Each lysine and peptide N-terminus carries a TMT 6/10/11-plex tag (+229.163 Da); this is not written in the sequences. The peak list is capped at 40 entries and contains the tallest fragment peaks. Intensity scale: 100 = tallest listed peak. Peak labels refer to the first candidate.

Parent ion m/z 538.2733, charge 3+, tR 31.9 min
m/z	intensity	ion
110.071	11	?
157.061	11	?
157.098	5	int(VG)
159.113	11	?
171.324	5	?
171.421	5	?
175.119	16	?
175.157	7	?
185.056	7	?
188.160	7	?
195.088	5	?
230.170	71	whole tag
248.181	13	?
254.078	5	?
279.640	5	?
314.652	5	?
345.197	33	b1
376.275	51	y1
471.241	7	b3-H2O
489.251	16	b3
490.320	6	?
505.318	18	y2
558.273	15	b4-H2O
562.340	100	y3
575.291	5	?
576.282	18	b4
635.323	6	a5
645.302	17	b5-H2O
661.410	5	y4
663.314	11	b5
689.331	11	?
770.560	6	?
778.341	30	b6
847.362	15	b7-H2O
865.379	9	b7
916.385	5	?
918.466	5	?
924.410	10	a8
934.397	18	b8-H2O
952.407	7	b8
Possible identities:
- N[Deamidated]GSSSDSSVGEK (high)
Mods: deamidation on N1
Intensity explained: 75%
From protein: Serine/threonine-protein kinase WNK1 (WNK1, Q9H4A3)
Position in protein: 27-38
Species: Homo sapiens
Order not fixed by the main ion series: G2-S3

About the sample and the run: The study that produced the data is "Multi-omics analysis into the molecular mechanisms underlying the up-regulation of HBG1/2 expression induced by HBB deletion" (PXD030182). Sampled organism(s): Homo sapiens. The sample: strain: HUDEP2; material: cells; mixed conditions: wild type and HBB knockout. Protein cleavage by trypsin. Precursors were fragmented using HCD; instrument: LTQ Orbitrap.